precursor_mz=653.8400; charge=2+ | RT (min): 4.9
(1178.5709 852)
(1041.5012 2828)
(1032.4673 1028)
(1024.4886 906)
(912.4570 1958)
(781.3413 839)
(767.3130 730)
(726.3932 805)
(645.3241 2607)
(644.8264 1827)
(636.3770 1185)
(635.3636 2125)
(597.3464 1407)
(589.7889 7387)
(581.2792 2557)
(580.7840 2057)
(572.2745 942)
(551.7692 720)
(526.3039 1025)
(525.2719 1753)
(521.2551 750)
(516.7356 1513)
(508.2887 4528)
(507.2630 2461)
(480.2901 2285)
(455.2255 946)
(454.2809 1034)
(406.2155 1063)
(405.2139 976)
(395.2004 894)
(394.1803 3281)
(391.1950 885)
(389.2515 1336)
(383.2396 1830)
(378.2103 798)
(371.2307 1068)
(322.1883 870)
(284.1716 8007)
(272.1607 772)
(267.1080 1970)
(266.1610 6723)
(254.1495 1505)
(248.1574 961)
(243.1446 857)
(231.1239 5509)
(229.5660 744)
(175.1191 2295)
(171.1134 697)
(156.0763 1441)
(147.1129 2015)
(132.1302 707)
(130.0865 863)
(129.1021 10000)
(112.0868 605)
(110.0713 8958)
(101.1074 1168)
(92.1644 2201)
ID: KHEWEAHNKK
Confidence: firm
Mods: none
Elemental formula: C58H87N19O16
Calculated mass: 1305.6578 Da
Explained intensity: 54%
Bonds covered: 9 of 9
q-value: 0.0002
Source protein: Spectrin beta chain, non-erythrocytic 1 (Sptbn1, Q62261)
Taxon: Mus musculus
Order taken from the database: none
What each peak is:
(1178.5709 852) "y9"
(1041.5012 2828) "y8"
(1032.4673 1028) "b8"
(1024.4886 906) "y8-NH3"
(912.4570 1958) "y7"
(781.3413 839) "none"
(767.3130 730) "none"
(726.3932 805) "y6"
(645.3241 2607) "parent-NH3++"
(644.8264 1827) "parent-H2O++"
(636.3770 1185) "none"
(635.3636 2125) "none"
(597.3464 1407) "y5"
(589.7889 7387) "y9++"
(581.2792 2557) "b4"
(580.7840 2057) "b9++"
(572.2745 942) "b9-NH3++"
(551.7692 720) "none"
(526.3039 1025) "y4"
(525.2719 1753) "none"
(521.2551 750) "y8++"
(516.7356 1513) "b8++"
(508.2887 4528) "none"
(507.2630 2461) "none"
(480.2901 2285) "none"
(455.2255 946) "none"
(454.2809 1034) "none"
(406.2155 1063) "none"
(405.2139 976) "none"
(395.2004 894) "b3"
(394.1803 3281) "none"
(391.1950 885) "none"
(389.2515 1336) "y3"
(383.2396 1830) "none"
(378.2103 798) "none"
(371.2307 1068) "none"
(322.1883 870) "none"
(284.1716 8007) "none"
(272.1607 772) "none"
(267.1080 1970) "internal-HE"
(266.1610 6723) "b2"
(254.1495 1505) "none"
(248.1574 961) "none"
(243.1446 857) "internal-NK"
(231.1239 5509) "none"
(229.5660 744) "none"
(175.1191 2295) "none"
(171.1134 697) "none"
(156.0763 1441) "none"
(147.1129 2015) "y1"
(132.1302 707) "none"
(130.0865 863) "y1-NH3"
(129.1021 10000) "y1-H2O"
(112.0868 605) "none"
(110.0713 8958) "H immonium"
(101.1074 1168) "a1"
(92.1644 2201) "none"

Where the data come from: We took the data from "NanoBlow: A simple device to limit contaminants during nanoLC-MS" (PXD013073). The sample originates from Mus musculus. Sample conditions: material: brain tryptic digest; dose: 500 ng peptide injected. Digestion enzyme: trypsin. Precursors were fragmented using HCD; instrument: Q Exactive.